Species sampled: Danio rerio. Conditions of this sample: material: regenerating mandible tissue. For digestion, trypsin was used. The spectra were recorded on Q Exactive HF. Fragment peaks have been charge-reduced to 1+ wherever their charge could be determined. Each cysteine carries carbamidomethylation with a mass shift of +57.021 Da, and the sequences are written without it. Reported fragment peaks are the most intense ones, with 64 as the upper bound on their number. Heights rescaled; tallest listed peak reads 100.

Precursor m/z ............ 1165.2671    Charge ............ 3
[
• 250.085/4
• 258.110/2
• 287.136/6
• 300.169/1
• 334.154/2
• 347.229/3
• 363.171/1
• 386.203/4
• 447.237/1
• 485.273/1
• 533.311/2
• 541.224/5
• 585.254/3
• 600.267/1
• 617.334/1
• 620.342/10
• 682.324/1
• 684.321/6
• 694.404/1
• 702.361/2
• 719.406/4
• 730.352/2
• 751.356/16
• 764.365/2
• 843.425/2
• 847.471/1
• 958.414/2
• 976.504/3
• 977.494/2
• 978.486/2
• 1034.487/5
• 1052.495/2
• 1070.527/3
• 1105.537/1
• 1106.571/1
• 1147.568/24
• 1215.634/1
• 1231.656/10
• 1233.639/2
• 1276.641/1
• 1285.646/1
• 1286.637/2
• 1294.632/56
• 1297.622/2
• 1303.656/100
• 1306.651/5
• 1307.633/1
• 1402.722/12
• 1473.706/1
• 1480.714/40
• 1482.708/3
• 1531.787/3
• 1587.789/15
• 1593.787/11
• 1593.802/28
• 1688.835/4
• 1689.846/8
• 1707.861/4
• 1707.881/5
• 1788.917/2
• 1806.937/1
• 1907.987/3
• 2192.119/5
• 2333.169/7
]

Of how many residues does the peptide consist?
The peptide has 32 residues.

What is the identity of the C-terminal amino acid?
K, lysine.

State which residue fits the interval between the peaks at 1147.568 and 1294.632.
They sit 147.064 apart, and that matches phenylalanine (F) (residue mass 147.068).

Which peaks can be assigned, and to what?
- 347.229: y(3)
- 533.311: y(4)
- 620.342: y(5)
- 719.406: y(6)
- 847.471: y(7)
- 976.504: y(8)
- 1105.537: y(9)
- 1303.656: y(11)
- 1402.722: y(12)
- 1587.789: y(14)
- 1688.835: y(15)
- 541.224: b(6)
- 751.356: b(8)
- 1034.487: b(11)
- 1147.568: b(12)
- 1294.632: b(13)
- 1480.714: b(14)
- 1593.787: b(15)
- 1285.646: y(11)-18
- 1286.637: y(11)-17
- 1276.641: b(13)-18
- 258.110: EQ internal
- 287.136: TGQ internal
- 300.169: WL internal
- 334.154: FW internal
- 386.203: VTGQ internal
- 447.237: LFW internal
- 585.254: PTEEQ internal
- 684.321: PTEEQV internal
- 730.352: PEGLFW internal

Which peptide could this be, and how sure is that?
APGGEEPLPEGLFWLLVTGQVPTEEQVSWLSK
Probability correct: 99%
Next best: none

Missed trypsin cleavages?
Missed sites: 0.